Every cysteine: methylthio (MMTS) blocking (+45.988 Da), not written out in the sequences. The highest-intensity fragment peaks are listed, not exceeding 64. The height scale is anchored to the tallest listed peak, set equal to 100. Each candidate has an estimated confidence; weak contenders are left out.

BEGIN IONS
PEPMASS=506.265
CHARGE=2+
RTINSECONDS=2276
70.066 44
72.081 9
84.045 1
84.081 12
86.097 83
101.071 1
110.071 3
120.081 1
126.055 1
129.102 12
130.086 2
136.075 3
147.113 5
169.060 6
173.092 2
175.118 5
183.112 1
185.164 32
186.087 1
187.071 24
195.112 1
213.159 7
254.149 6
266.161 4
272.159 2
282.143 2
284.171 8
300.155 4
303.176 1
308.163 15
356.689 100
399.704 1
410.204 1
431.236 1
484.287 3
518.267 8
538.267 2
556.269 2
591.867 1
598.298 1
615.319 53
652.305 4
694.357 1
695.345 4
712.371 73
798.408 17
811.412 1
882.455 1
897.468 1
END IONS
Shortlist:
  EGIPPSQQR (prob. 99%)
Formula: C42H70N14O15; Theoretical neutral mass: 1010.5145 Da; Intensity explained: 75%; Backbone bonds with an ion: 7 of 8; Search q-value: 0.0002; Source protein: NEDD8-like protein RUB1 (RUB1, Q03919); Location: 34-42
Fragment annotation: {"356.689": "y6++", "86.097": "L/I immonium", "712.371": "y6", "615.319": "y5", "70.066": "P immonium", "187.071": "b2", "308.163": "y5++", "518.267": "y4", "169.060": "b2-H2O", "175.118": "y1", "300.155": "b3", "695.345": "y6-NH3", "282.143": "b3-H2O", "272.159": "a3", "101.071": "Q immonium", "431.236": "y3", "84.045": "E-H2O immonium", "303.176": "y2", "410.204": "PPSQ internal", "598.298": "y5-NH3", "694.357": "y6-H2O", "195.112": "PP internal"}

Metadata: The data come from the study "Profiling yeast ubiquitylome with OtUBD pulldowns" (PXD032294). The sample under study is from Saccharomyces cerevisiae. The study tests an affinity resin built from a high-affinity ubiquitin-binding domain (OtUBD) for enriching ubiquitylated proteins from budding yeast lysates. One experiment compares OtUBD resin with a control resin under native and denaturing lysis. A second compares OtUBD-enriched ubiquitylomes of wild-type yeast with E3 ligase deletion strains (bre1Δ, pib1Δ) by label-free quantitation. The sample: material: whole cell lysate, affinity pulldown eluate; medium: YPD; time: mid-exponential phase. Protease used: trypsin. The instrument in this experiment was Q Exactive.